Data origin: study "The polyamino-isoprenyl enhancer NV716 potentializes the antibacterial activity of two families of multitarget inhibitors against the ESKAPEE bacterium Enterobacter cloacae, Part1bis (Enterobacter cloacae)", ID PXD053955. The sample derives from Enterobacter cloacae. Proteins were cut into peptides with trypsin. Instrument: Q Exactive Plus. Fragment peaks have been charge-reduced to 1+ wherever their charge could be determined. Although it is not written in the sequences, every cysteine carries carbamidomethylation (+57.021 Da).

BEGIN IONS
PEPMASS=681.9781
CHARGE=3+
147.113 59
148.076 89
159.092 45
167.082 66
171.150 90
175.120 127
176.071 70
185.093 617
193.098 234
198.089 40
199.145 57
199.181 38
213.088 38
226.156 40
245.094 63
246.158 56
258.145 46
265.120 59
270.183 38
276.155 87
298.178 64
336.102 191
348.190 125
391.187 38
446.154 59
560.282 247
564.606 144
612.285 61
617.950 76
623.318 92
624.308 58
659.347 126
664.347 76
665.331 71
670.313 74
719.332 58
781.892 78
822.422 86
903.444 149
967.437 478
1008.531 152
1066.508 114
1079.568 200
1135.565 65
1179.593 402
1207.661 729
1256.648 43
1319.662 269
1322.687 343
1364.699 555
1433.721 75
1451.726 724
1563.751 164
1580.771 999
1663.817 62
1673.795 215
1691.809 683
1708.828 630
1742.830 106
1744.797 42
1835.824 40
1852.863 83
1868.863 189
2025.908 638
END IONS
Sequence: (fo)-FCQEEDKATQRPYTSR (highly likely)
Modified residues: formylation on the N-terminus; Molecular formula: C85H130N26O31S; Calculated mass: 2042.9116 Da; Bonds covered: 10 of 15; Order not fixed by the main ion series: T9-R11, P12-S15
Fragment ions:
a1 148.076
y1 175.120
b1 176.071
int YT 265.120
b2 336.102
b3-H2O 446.154
y5 623.318
y13-H2O^2+ 781.892
y8 1008.531
y9 1079.568
y10 1207.661
y11 1322.687
y12-H2O 1433.721
y12 1451.726
y13-NH3 1563.751
y13 1580.771
y14-NH3 1691.809
y14 1708.828
y15 1868.863